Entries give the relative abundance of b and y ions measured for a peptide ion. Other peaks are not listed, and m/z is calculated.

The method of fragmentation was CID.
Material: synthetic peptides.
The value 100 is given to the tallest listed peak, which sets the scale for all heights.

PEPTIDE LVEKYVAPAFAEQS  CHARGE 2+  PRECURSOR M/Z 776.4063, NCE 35
234.108: 1% "y_2";
342.202: 1% "b_3";
363.151: 1% "y_3";
402.237: 1% "b_7^2+";
434.188: 4% "y_4";
470.297: 2% "b_4";
486.282: 1% "b_9^2+";
559.816: 2% "b_10^2+";
581.257: 5% "y_5";
595.334: 3% "b_11^2+";
633.361: 3% "b_5";
652.294: 2% "y_6";
659.856: 3% "b_12^2+";
670.330: 6% "y_12^2+";
719.864: 1% "y_13^2+";
723.885: 12% "b_13^2+";
732.429: 67% "b_6";
749.346: 89% "y_7";
803.466: 100% "b_7";
820.384: 59% "y_8";
900.519: 2% "b_8";
919.452: 3% "y_9";
971.556: 8% "b_9";
1082.515: 3% "y_10";
1118.625: 23% "b_10";
1189.662: 11% "b_11";
1210.610: 1% "y_11";
1318.704: 11% "b_12";
1339.653: 1% "y_12";
1446.763: 1% "b_13"

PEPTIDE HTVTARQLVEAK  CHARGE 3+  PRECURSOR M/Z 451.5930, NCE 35
147.113: 2% "y_1";
174.100: 1% "y_3^2+";
218.150: 26% "y_2";
220.119: 1% "b_4^2+";
239.114: 4% "b_2";
280.176: 1% "y_5^2+";
333.688: 1% "b_6^2+";
338.182: 1% "b_3";
344.205: 1% "y_6^2+";
347.193: 1% "y_3";
397.717: 1% "b_7^2+";
422.256: 1% "y_7^2+";
439.230: 1% "b_4";
446.261: 100% "y_4";
454.259: 1% "b_8^2+";
457.775: 1% "y_8^2+";
503.793: 5% "b_9^2+";
508.298: 2% "y_9^2+";
510.267: 1% "b_5";
557.833: 14% "y_10^2+";
559.345: 33% "y_5";
568.315: 59% "b_10^2+";
603.833: 10% "b_11^2+";
608.356: 20% "y_11^2+";
666.368: 1% "b_6";
687.404: 1% "y_6";
794.427: 1% "b_7";
843.505: 1% "y_7";
907.511: 1% "b_8";
914.542: 1% "y_8";
1006.579: 1% "b_9";
1015.589: 1% "y_9";
1135.622: 1% "b_10"

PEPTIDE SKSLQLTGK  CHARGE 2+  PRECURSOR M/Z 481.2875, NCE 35
147.113: 1% "y_1";
204.134: 3% "y_2";
216.134: 19% "b_2";
303.166: 3% "b_3";
305.182: 6% "y_3";
329.200: 1% "b_6^2+";
330.208: 1% "y_6^2+";
408.235: 1% "b_8^2+";
416.250: 3% "b_4";
418.266: 7% "y_4";
437.771: 7% "y_8^2+";
544.309: 2% "b_5";
546.325: 8% "y_5";
657.393: 4% "b_6";
659.409: 18% "y_6";
746.441: 100% "y_7";
758.441: 5% "b_7";
815.462: 3% "b_8";
874.536: 1% "y_8"

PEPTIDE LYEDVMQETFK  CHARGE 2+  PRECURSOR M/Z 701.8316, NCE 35
277.155: 26% "b_2";
294.181: 6% "y_2";
392.189: 1% "y_6^2+";
395.229: 13% "y_3";
406.197: 9% "b_3";
499.237: 1% "y_8^2+";
521.224: 15% "b_4";
524.271: 31% "y_4";
563.758: 8% "y_9^2+";
620.293: 38% "b_5";
645.290: 18% "y_10^2+";
652.330: 42% "y_5";
751.333: 18% "b_6";
783.371: 96% "y_6";
879.392: 14% "b_7";
882.439: 23% "y_7";
997.466: 49% "y_8";
1008.434: 10% "b_8";
1109.482: 13% "b_9";
1126.509: 100% "y_9";
1256.550: 6% "b_10";
1289.572: 3% "y_10"

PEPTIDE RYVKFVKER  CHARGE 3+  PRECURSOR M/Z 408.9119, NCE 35
175.119: 27% "y_1";
210.124: 1% "b_3^2+";
216.632: 2% "y_3^2+";
266.166: 23% "y_4^2+";
274.171: 3% "b_4^2+";
304.162: 30% "y_2";
320.172: 7% "b_2";
339.700: 97% "y_5^2+";
347.705: 43% "b_5^2+";
397.240: 49% "b_6^2+";
403.748: 5% "y_6^2+";
419.240: 29% "b_3";
432.257: 100% "y_3";
453.282: 2% "y_7^2+";
461.287: 16% "b_7^2+";
525.808: 20% "b_8^2+";
531.325: 77% "y_4";
534.814: 19% "y_8^2+";
547.335: 80% "b_4";
678.393: 35% "y_5";
694.404: 9% "b_5";
793.472: 6% "b_6";
806.488: 2% "y_6";
905.557: 1% "y_7";
1068.620: 1% "y_8"

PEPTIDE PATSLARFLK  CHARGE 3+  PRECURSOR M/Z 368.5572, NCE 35
147.113: 8% "y_1";
169.097: 10% "b_2";
204.136: 1% "y_3^2+";
260.197: 1% "y_2";
270.145: 2% "b_3";
282.187: 1% "y_4^2+";
317.705: 1% "y_5^2+";
349.203: 5% "b_7^2+";
357.177: 5% "b_4";
374.247: 2% "y_6^2+";
407.265: 2% "y_3";
417.763: 10% "y_7^2+";
422.737: 18% "b_8^2+";
468.287: 100% "y_8^2+";
470.261: 10% "b_5";
479.279: 15% "b_9^2+";
503.806: 68% "y_9^2+";
541.298: 1% "b_6";
563.366: 2% "y_4";
634.404: 7% "y_5";
697.399: 1% "b_7";
747.488: 2% "y_6";
834.520: 2% "y_7";
844.468: 2% "b_8";
935.567: 1% "y_8";
957.552: 1% "b_9"

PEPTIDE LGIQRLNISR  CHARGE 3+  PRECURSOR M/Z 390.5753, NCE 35
171.113: 6% "b_2";
175.119: 1% "y_1";
188.121: 1% "y_3^2+";
245.143: 1% "y_4^2+";
262.151: 4% "y_2";
284.197: 4% "b_3";
284.682: 4% "b_5^2+";
301.685: 1% "y_5^2+";
341.224: 2% "b_6^2+";
375.235: 7% "y_3";
379.735: 9% "y_6^2+";
398.245: 1% "b_7^2+";
412.255: 1% "b_4";
443.764: 44% "y_7^2+";
454.787: 1% "b_8^2+";
489.278: 4% "y_4";
498.303: 1% "b_9^2+";
500.307: 50% "y_8^2+";
528.817: 100% "y_9^2+";
568.357: 1% "b_5";
602.362: 1% "y_5";
681.441: 1% "b_6";
795.484: 1% "b_7"

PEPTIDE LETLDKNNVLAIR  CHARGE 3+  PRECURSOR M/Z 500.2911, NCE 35
175.119: 1% "y_1";
180.124: 1% "y_3^2+";
236.666: 3% "y_4^2+";
243.134: 15% "b_2";
286.200: 1% "y_5^2+";
288.203: 3% "y_2";
343.221: 1% "y_6^2+";
344.182: 4% "b_3";
359.240: 19% "y_3";
400.243: 1% "y_7^2+";
457.266: 4% "b_4";
464.740: 10% "b_8^2+";
472.324: 100% "y_4";
514.275: 33% "b_9^2+";
521.804: 7% "y_9^2+";
570.817: 7% "b_10^2+";
571.393: 9% "y_5";
572.293: 6% "b_5";
578.346: 8% "y_10^2+";
606.335: 1% "b_11^2+";
628.870: 49% "y_11^2+";
685.436: 2% "y_6";
693.391: 4% "y_12^2+";
700.388: 1% "b_6";
799.478: 1% "y_7";
814.430: 1% "b_7";
928.473: 5% "b_8";
1027.542: 2% "b_9"